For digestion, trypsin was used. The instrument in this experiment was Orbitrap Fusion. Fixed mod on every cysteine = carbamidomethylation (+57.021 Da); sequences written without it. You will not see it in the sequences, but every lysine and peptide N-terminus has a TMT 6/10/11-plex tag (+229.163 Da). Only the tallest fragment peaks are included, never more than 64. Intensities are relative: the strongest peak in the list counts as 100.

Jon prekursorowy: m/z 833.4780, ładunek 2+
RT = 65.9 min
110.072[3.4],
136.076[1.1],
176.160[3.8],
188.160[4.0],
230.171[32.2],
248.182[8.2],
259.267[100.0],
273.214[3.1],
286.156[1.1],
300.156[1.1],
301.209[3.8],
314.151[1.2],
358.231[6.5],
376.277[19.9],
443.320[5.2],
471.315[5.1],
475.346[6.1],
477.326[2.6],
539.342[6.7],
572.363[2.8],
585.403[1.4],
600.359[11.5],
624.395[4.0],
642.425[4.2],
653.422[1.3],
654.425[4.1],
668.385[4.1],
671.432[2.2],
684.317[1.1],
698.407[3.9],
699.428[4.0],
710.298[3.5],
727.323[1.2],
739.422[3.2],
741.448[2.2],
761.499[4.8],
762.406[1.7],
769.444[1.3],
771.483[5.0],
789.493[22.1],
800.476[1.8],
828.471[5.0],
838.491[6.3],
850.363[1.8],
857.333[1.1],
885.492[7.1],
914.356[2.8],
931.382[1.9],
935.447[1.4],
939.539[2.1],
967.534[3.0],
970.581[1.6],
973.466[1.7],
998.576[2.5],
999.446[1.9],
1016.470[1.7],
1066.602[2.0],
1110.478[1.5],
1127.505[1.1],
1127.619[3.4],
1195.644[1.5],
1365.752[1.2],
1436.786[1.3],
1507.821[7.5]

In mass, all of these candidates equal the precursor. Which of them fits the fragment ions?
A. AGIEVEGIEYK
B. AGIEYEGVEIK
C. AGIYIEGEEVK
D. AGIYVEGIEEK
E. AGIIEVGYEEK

A, namely AGIEVEGIEYK. The number of matched b and y ions is 17 for A, 8 for B, 7 for C, 6 for D and 6 for E.

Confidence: confident
Assignments: 376.277 y1 | 539.342 y2 | 668.385 y3 | 838.491 y5 | 967.534 y6 | 1066.602 y7 | 1195.644 y8 | 1365.752 y10 | 301.209 b1 | 358.231 b2 | 471.315 b3 | 600.359 b4 | 699.428 b5 | 828.471 b6 | 885.492 b7 | 998.576 b8 | 1127.619 b9 | 273.214 a1 | 443.320 a3 | 572.363 a4 | 671.432 a5 | 800.476 a6 | 970.581 a8 | 300.156 GIE internal | 136.076 immonium Y | 230.171 whole tag